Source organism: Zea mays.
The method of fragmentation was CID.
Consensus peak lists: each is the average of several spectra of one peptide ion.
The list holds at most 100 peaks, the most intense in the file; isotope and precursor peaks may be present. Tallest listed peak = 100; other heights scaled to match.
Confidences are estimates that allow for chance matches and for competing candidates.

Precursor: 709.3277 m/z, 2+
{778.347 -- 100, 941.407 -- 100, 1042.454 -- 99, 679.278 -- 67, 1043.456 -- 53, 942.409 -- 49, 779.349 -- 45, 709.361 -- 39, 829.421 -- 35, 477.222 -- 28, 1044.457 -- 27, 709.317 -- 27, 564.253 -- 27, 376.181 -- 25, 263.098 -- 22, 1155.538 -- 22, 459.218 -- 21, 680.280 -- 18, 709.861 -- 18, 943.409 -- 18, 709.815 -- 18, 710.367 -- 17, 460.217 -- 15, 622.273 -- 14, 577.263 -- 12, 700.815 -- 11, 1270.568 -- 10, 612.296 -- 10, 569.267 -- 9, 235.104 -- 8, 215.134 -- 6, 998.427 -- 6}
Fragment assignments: 564.25 y5, 679.28 y6 +D, 778.35 y7 +V, 1042.45 y9 +TY, 1155.54 y10 +I, 1270.57 y11 +D, 263.10 b2 +FD, 376.18 b3 +I, 477.22 b4 +T, 941.41 b8, 569.27 y10-H2O(2+), 459.22 b4-H2O, 622.27 b5-H2O, 235.10 a2, 709.32 precursor(2+), 215.13 int(IT), 680.28 y6 isotope, 709.82 precursor(2+) isotope, 779.35 y7 isotope, 942.41 b8 isotope, 943.41 b8 2nd isotope, 1043.46 y9 isotope, 1044.46 y9 2nd isotope
Sequence: FDITYVDSNSEK
Confidence: almost certain, 99%
Molecular formula: C62H92N14O24 | Intensity explained: 83% | Bond coverage: 8 of 11